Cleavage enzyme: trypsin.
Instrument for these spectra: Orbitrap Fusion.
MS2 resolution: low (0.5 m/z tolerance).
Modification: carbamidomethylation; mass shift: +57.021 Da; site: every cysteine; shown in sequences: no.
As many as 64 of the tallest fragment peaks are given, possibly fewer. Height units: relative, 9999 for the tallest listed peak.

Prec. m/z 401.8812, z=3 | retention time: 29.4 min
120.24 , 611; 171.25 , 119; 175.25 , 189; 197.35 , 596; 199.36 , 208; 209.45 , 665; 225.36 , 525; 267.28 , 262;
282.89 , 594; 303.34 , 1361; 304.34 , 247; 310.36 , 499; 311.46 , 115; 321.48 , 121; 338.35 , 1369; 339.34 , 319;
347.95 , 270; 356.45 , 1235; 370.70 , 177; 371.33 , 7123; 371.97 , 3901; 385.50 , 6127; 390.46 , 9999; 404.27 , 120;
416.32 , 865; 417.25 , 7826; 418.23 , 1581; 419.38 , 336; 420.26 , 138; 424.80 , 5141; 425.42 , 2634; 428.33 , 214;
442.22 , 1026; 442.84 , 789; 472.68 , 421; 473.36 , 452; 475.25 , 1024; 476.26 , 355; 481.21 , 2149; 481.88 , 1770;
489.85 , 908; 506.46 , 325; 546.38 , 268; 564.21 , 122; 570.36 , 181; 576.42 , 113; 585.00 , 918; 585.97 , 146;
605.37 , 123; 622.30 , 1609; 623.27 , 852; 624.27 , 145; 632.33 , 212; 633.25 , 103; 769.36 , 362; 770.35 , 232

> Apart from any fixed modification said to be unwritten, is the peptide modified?
None to report.

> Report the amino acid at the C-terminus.
Arginine, i.e. R.

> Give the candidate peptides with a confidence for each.
1. ELLHFFNQR [99%]

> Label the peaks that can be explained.
120.24 = F immonium, 209.45 = y3^2, 225.36 = b2-18, 282.89 = y4^2, 303.34 = y2, 338.35 = b3-18, 356.45 = y5^2 or b3, 385.50 = b6-18^2, 417.25 = y3, 418.23 = y3 13C, 424.80 = y6^2, 481.21 = y7^2

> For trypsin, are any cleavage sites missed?
None.

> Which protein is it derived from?
Flavin-dependent thymidylate synthase (thyX, A0ABT5UPC4), residues 188 to 196.